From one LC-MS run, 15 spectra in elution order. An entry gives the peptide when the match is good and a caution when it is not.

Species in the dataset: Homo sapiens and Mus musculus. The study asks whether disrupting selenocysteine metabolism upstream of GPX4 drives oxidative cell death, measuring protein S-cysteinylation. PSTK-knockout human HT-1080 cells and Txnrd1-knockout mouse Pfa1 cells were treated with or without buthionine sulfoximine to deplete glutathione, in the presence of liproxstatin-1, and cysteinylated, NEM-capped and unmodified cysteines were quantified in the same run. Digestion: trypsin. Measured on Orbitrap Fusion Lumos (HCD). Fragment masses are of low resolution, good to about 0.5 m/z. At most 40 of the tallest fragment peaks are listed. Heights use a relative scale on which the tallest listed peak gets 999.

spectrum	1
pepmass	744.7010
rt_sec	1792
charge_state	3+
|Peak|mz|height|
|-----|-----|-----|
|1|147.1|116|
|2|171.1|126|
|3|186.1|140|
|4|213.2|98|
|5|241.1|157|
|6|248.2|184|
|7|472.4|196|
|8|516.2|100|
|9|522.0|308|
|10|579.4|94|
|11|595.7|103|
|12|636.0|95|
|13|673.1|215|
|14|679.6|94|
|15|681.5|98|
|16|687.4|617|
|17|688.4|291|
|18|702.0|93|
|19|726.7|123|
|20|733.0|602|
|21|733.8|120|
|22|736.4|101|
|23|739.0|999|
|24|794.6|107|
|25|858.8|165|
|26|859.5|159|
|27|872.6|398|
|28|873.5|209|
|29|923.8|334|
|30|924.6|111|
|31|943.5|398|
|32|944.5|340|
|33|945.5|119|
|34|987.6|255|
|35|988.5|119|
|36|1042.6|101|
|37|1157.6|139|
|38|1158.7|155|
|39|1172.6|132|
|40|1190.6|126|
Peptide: (ac)-ESKEEETSIDVAGKPNEVTK
Est. probability: 0.45
Labelled peaks: 147.1 y1, 248.2 y2, 687.4 y6, 872.6 y8, 943.5 y9, 472.4 y9(2+), 1042.6 y10, 522.0 y10(2+), 1157.6 y11, 579.4 y11(2+), 636.0 y12(2+), 679.6 y13(2+), 794.6 y15(2+), 858.8 y16(2+), 923.8 y17(2+), 987.6 y18(2+), 516.2 b4, 1190.6 b10, 595.7 b10(2+), 241.1 b2-18, 739.0 p-18(3+), 688.4 y6+i, 873.5 y8+i

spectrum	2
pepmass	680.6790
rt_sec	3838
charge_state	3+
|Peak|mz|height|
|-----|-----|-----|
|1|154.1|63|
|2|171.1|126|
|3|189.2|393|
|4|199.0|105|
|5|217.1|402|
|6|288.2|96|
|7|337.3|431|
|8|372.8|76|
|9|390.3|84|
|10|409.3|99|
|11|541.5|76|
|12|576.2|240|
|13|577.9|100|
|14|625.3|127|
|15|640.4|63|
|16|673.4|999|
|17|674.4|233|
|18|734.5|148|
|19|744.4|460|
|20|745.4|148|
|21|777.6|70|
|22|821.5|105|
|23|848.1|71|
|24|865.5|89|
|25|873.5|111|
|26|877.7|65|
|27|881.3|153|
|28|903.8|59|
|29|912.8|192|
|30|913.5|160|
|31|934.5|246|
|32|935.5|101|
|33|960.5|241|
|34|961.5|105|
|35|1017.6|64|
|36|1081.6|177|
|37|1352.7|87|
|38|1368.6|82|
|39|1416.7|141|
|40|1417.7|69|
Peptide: (ac)-SSENILTVHEQANVESLK
Est. probability: 0.40
Labelled peaks: 288.2 y5(2+), 1017.6 y9, 577.9 y10(2+), 734.5 y13(2+), 848.1 y15(2+), 912.8 y16(2+), 217.1 b2, 199.0 b2-18, 189.2 a2

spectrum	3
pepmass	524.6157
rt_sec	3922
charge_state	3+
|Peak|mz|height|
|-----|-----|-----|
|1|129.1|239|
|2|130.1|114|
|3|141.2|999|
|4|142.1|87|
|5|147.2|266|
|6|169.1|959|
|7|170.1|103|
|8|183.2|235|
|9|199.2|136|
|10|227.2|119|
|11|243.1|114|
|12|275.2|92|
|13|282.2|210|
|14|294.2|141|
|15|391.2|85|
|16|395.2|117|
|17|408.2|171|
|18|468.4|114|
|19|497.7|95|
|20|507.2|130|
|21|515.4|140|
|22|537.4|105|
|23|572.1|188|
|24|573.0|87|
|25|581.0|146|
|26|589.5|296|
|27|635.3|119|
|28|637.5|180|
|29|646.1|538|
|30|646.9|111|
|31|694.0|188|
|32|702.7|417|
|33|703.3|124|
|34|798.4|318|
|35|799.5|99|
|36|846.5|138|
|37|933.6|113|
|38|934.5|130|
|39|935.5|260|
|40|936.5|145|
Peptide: (+26)-AALLNQHYQVNFK
Est. probability: 0.85
Monoisotopic mass: 1570.8256 Da; Precursor mass error: -0.2 ppm; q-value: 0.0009
Labelled peaks: 147.2 y1, 294.2 y2, 408.2 y3, 507.2 y4, 635.3 y5, 798.4 y6, 935.5 y7, 468.4 y7(2+), 589.5 y9(2+), 646.1 y10(2+), 702.7 y11(2+), 169.1 b2, 282.2 b3, 395.2 b4, 129.1 y1-18, 141.2 a2, 391.2 y3-17 or y6-17(2+), 637.5 b6 or y10-17(2+), 799.5 y6+i, 936.5 y7+i

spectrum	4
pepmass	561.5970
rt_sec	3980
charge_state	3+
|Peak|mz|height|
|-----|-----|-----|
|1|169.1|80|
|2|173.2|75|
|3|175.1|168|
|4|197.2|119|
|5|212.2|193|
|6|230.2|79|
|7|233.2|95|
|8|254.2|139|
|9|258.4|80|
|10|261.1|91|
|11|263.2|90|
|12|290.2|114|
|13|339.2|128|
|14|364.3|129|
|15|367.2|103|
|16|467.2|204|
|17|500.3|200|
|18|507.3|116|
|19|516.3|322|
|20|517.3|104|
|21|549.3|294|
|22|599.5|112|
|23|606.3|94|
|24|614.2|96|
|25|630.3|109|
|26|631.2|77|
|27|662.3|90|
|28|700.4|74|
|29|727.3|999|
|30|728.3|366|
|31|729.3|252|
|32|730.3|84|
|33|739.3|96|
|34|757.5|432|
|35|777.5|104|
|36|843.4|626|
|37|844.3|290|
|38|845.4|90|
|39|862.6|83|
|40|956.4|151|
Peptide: (ac)-HSTVFDNLPNPEDR
Est. probability: 0.85
Monoisotopic mass: 1681.7696 Da; Precursor mass error: -0.3 ppm; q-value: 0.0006
Labelled peaks: 175.1 y1, 290.2 y2, 516.3 y4, 630.3 y5, 727.3 y6, 364.3 y6(2+), 467.2 b4, 614.2 b5, 843.4 b7, 956.4 b8, 517.3 y4+i, 728.3 y6+i, 844.3 b7+i

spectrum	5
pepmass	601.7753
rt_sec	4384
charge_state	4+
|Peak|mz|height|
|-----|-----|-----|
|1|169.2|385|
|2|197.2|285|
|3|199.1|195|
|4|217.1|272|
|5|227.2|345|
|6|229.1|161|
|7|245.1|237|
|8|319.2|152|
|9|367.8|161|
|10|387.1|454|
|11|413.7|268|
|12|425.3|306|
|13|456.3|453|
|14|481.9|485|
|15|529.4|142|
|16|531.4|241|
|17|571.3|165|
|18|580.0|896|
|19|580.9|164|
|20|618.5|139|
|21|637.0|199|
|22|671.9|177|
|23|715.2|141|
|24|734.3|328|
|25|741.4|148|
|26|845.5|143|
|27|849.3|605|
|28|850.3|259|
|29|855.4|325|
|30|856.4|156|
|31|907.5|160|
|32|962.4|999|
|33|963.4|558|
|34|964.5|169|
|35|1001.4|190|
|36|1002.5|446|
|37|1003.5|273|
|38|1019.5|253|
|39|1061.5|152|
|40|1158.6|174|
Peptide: (ac)-DSFDDRGPSLNPVLDYDHGSR
Est. probability: 0.75
Labelled peaks: 319.2 y3, 456.3 y4, 571.3 y5, 734.3 y6, 367.8 y6(2+), 849.3 y7, 962.4 y8, 481.9 y8(2+), 1061.5 y9, 531.4 y9(2+), 1158.6 y10, 580.0 y10(2+), 387.1 y10(3+), 637.0 y11(2+), 671.9 y18(3+), 245.1 b2, 1019.5 b9, 227.2 b2-18, 1001.4 b9-18, 217.1 a2, 425.3 y7(2+) or y11(3+), 850.3 y7+i, 963.4 y8+i

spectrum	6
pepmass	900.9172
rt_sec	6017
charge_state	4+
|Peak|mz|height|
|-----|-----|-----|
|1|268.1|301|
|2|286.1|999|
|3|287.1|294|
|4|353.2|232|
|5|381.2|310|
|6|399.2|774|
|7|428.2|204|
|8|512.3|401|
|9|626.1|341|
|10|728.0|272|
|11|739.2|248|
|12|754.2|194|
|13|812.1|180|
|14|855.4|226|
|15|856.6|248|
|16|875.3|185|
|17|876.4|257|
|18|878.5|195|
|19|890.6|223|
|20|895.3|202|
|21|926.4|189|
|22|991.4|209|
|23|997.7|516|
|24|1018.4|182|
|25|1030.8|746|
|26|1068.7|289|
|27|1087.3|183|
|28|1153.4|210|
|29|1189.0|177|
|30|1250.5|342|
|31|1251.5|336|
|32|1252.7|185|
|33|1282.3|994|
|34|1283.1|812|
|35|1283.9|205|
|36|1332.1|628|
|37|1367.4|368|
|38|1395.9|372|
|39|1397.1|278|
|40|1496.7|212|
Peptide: (ac)-ENILVSLGAVGEGFHNYHHSFPYDYSASEYR
Est. probability: 0.35
Labelled peaks: 875.3 y7, 1153.4 y9, 1250.5 y10, 626.1 y10(2+), 1018.4 y16(2+), 1087.3 y17(2+), 1189.0 y19(2+), 1282.3 y21(2+), 855.4 y21(3+), 1367.4 y23(2+), 1395.9 y24(2+), 997.7 y26(3+), 1030.8 y27(3+), 286.1 b2, 399.2 b3, 512.3 b4, 268.1 b2-18, 381.2 b3-18, 1251.5 y10+i

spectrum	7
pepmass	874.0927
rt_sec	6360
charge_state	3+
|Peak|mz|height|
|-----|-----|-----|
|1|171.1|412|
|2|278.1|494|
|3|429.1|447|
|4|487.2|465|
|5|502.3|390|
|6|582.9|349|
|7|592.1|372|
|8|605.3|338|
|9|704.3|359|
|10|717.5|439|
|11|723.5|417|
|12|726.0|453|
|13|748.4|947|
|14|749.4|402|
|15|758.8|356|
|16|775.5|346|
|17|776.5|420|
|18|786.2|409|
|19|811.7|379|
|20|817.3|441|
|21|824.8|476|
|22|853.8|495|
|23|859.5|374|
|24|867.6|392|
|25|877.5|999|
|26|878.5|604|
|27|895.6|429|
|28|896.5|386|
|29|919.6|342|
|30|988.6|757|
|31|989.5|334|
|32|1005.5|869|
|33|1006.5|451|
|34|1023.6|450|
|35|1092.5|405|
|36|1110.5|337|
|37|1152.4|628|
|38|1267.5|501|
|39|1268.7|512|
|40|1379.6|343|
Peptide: (ac)-KFVHLLDQSDQDFQEELDLMK
Est. probability: 0.85
Monoisotopic mass: 2619.2527 Da; Precursor mass error: +1.4 ppm; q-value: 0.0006
Labelled peaks: 278.1 y2, 748.4 y6, 877.5 y7, 1005.5 y8, 1267.5 y10, 171.1 b1, 895.6 b7, 1023.6 b8, 1110.5 b9, 1152.4 y9 or y19(2+), 749.4 y6+i, 878.5 y7+i, 1006.5 y8+i

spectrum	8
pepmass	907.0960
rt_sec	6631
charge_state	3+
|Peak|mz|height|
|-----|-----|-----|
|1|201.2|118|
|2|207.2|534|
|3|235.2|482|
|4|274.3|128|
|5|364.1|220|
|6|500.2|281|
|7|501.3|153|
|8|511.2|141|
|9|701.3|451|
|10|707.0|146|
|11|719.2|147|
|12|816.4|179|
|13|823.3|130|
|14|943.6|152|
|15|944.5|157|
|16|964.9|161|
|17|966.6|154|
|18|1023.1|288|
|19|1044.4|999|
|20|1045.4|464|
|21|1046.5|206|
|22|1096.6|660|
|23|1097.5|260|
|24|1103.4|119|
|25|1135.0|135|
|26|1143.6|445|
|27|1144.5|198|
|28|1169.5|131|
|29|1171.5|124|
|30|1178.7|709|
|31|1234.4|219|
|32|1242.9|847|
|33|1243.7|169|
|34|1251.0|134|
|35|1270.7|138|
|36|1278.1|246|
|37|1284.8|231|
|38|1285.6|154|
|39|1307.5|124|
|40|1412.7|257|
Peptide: YAEYFLRPMLQYVC(nem)DNSPEVR as its M+1 isotope
Est. probability: 0.99
Monoisotopic mass: 2717.2618 Da; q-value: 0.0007
Labelled peaks: 274.3 y2, 500.2 y4, 701.3 y6, 816.4 y7, 1044.4 y8, 1143.6 y9, 966.6 y15(2+), 1023.1 y16(2+), 1096.6 y17(2+), 1242.9 y19(2+), 1278.1 y20(2+), 235.2 b2, 364.1 b3, 943.6 b7, 1171.5 b9, 1412.7 b11, 707.0 b11(2+), 207.2 a2, 1169.5 y18-17(2+) or y18-18(2+), 1045.4 y8+i, 1144.5 y9+i

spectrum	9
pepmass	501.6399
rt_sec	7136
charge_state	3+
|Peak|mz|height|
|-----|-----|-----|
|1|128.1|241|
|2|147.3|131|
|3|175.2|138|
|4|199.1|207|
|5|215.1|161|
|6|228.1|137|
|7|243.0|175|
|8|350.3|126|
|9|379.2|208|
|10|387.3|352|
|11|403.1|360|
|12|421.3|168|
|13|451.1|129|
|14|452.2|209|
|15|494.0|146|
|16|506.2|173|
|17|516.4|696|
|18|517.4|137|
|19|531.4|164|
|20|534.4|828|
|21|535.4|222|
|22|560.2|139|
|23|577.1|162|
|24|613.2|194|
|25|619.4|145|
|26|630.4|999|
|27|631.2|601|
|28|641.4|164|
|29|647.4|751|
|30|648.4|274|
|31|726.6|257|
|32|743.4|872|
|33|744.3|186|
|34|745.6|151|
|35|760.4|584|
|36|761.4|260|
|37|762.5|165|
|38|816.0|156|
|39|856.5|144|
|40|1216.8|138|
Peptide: (ac)-IHGALLILNELVR
Est. probability: 0.85
Monoisotopic mass: 1501.8980 Da; Precursor mass error: -0.1 ppm; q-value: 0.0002
Labelled peaks: 175.2 y1, 387.3 y3, 516.4 y4, 630.4 y5, 743.4 y6, 856.5 y7, 147.3 b2(2+), 350.3 b3, 421.3 b4, 534.4 b5, 647.4 b6, 760.4 b7, 403.1 b4-18, 128.1 a1, 517.4 y4+i, 535.4 b5+i, 648.4 b6+i, 744.3 y6+i, 761.4 b7+i

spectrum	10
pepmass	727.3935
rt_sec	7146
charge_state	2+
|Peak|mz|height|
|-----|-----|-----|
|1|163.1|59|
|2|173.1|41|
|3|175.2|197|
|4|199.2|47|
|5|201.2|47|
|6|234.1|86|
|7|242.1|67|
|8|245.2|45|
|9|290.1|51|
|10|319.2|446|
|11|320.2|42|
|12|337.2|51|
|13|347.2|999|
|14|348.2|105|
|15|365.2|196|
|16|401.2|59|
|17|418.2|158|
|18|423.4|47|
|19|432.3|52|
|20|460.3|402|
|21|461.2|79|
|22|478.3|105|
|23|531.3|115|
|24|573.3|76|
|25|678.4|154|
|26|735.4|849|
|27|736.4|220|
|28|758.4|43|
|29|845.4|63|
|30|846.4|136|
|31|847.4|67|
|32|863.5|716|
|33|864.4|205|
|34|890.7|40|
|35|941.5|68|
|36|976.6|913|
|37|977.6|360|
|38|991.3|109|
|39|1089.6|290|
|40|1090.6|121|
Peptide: LGHGLLSGQYSKPP
Est. probability: 0.85
Monoisotopic mass: 1452.7725 Da; Precursor mass error: -0.0 ppm; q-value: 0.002; Termini: one end was not made by the enzyme
Labelled peaks: 863.5 y8, 976.6 y9, 1089.6 y10, 365.2 b4, 478.3 b5, 678.4 b7, 735.4 b8, 758.4 y7-18, 290.1 b3-18, 347.2 b4-18, 460.3 b5-18, 337.2 a4, 846.4 b9-17 or y8-17, 736.4 b8+i, 864.4 y8+i, 977.6 y9+i, 1090.6 y10+i

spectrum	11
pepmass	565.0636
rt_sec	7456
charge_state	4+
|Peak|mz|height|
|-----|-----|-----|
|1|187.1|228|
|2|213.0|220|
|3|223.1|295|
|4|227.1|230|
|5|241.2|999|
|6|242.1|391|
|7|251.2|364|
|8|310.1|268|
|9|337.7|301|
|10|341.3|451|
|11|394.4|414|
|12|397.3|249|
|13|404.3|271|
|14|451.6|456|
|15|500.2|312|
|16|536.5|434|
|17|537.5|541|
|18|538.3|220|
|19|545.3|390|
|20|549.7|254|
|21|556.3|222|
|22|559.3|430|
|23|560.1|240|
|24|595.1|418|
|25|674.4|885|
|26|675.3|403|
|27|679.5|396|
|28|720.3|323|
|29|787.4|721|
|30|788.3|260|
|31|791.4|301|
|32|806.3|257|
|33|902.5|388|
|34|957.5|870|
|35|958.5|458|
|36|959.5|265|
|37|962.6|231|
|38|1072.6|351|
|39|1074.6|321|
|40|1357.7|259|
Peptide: no peptide assigned

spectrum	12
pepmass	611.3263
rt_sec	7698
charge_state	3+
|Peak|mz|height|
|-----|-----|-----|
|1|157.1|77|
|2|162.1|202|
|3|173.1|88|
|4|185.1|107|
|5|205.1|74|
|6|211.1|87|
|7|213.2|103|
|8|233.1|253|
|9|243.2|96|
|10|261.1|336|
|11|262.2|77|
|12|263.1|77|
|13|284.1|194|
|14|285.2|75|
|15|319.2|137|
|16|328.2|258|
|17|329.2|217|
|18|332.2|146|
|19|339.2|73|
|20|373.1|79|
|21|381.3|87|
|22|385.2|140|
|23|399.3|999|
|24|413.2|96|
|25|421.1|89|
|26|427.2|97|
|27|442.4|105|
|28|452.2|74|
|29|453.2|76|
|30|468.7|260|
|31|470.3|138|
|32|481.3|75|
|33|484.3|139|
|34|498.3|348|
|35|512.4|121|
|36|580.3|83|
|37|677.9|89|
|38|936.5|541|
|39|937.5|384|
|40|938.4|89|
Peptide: (ac)-FAAFFGNVPIFHIPGR
Est. probability: 0.35
Labelled peaks: 442.4 y4, 936.5 y8, 468.7 y8(2+), 452.2 y12(3+), 261.1 b2, 332.2 b3, 399.3 b7(2+), 157.1 y1-18, 243.2 b2-18, 162.1 a1, 233.1 a2, 937.5 y8+i

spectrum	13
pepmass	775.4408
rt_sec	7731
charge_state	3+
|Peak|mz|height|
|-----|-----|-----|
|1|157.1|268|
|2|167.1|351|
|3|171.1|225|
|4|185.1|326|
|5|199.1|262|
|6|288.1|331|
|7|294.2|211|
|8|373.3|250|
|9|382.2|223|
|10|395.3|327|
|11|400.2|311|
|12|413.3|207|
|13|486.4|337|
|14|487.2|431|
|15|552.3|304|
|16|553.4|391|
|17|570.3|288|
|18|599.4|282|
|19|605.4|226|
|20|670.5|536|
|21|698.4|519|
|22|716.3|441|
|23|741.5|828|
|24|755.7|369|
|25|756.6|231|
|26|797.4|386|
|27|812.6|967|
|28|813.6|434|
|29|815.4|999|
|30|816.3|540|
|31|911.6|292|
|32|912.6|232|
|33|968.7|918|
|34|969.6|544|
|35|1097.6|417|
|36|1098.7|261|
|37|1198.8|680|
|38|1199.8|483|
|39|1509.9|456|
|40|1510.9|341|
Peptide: (ac)-AASQSTQVPTITEGVAAALLLLK
Est. probability: 0.60
Labelled peaks: 373.3 y3, 486.4 y4, 599.4 y5, 670.5 y6, 741.5 y7, 812.6 y8, 911.6 y9, 968.7 y10, 1097.6 y11, 1198.8 y12, 1509.9 y15, 755.7 y15(2+), 185.1 b2, 400.2 b4, 487.2 b5, 716.3 b7, 815.4 b8, 167.1 b2-18, 382.2 b4-18, 570.3 b6-18, 797.4 b8-18, 605.4 b12-18(2+), 157.1 a2, 813.6 y8+i, 816.3 b8+i, 969.6 y10+i, 1098.7 y11+i, 1199.8 y12+i, 1510.9 y15+i

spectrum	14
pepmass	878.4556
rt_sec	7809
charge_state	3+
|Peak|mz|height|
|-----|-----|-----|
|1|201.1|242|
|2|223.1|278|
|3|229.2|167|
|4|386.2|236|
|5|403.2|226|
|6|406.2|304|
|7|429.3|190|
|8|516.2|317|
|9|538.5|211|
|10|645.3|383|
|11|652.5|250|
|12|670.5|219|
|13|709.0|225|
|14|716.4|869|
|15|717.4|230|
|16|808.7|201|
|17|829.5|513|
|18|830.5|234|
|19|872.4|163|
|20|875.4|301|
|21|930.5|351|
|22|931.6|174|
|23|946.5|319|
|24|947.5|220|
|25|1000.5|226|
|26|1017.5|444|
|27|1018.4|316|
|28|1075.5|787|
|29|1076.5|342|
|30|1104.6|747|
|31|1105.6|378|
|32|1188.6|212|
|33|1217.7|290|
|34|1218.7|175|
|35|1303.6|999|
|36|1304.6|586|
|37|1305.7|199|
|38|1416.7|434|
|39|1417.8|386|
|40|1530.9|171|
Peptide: GGLRPGSLDAEIDLLSSTLAELNGGR with a sodium ion in place of a proton (+21.982 Da) (unlocalised)
Est. probability: 0.90
Labelled peaks: 403.2 y4, 516.2 y5, 645.3 y6, 716.4 y7, 829.5 y8, 930.5 y9, 1017.5 y10, 1104.6 y11, 1217.7 y12, 875.4 b9, 946.5 b10, 1075.5 b11, 538.5 b11(2+), 1188.6 b12, 1303.6 b13, 652.5 b13(2+), 1416.7 b14, 709.0 b14(2+), 808.7 b16(2+), 386.2 y4-17, 1000.5 y10-17, 429.3 b9-18(2+), 872.4 p-18(3+), 717.4 y7+i, 830.5 y8+i, 931.6 y9+i, 947.5 b10+i, 1018.4 y10+i, 1076.5 b11+i, 1105.6 y11+i, 1218.7 y12+i, 1304.6 b13+i, 1417.8 b14+i

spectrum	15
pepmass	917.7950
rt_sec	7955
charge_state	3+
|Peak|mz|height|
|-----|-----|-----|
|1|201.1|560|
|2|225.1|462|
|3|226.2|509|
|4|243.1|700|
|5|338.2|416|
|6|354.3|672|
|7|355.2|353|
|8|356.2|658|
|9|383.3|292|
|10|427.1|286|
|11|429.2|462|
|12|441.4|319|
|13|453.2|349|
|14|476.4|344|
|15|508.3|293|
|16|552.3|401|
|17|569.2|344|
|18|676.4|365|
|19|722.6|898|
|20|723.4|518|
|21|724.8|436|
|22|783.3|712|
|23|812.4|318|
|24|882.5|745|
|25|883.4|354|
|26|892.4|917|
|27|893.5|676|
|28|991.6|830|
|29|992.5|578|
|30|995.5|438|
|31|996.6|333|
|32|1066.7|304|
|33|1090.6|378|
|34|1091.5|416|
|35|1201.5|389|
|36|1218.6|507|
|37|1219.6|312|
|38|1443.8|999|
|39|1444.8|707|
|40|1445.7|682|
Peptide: (ac)-EALAQC(nem)VLAEIPQQVVGYFNTYK
Est. probability: 0.80
Labelled peaks: 892.4 y7, 991.6 y8, 1090.6 y9, 1218.6 y10, 1443.8 y12, 722.6 y12(2+), 243.1 b2, 356.2 b3, 427.1 b4, 783.3 b6, 882.5 b7, 995.5 b8, 508.3 y4-17, 225.1 b2-18, 338.2 b3-18, 383.3 b6-18(2+), 883.4 b7+i, 893.5 y7+i, 992.5 y8+i, 996.6 b8+i, 1219.6 y10+i, 1444.8 y12+i